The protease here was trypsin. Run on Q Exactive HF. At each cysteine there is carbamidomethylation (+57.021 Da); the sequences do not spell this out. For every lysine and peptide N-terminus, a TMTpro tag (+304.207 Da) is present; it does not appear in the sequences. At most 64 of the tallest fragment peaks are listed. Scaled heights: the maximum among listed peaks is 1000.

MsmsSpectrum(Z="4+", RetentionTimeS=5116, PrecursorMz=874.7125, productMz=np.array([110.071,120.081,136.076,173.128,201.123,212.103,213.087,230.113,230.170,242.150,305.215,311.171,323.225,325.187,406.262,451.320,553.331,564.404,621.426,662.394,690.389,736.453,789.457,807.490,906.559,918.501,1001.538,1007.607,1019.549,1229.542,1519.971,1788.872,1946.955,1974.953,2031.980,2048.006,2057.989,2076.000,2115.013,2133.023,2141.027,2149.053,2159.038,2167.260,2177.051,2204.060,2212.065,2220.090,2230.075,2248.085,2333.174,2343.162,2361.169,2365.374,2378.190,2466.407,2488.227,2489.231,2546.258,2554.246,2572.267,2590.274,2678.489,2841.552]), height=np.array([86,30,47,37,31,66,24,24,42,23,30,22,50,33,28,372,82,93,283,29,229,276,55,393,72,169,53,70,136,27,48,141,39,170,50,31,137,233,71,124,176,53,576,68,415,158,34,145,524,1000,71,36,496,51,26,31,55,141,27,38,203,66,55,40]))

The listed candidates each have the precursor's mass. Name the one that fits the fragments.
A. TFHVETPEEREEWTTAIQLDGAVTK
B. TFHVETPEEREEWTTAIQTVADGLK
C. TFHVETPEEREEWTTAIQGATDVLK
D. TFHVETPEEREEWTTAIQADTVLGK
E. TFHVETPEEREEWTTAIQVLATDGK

B
The b and y ion matches total 15 for A, 21 for B, 17 for C, 16 for D and 15 for E.

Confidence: very strong
Marked peaks: b16 2248.085; b15-H2O 2159.038; b16-H2O 2230.075; b17 2361.169; b15 2177.051; y5 807.490; y1 451.320; y3 621.426; y4 736.453; b14 2076.000; b3 690.389; b19-H2O 2572.267; b13 1974.953; b5 918.501; a16 2220.090; b12 1788.872; b18 2489.231; b14-H2O 2057.989; b6 1019.549; y2 564.404; imm. H 110.071; b2 553.331; y6 906.559; a17 2333.174; y7 1007.607; b19 2590.274; int(QT-H2O) 212.103; b4 789.457; a15 2149.053; b6-H2O 1001.538; a13 1946.955; int(TV-CO) 173.128; b17-H2O 2343.162; int(TV) 201.123; a14 2048.006; cleaved tag 305.215; imm. F 120.081; a3 662.394; b1 406.262; int(QT) 230.113; int(IQ) 242.150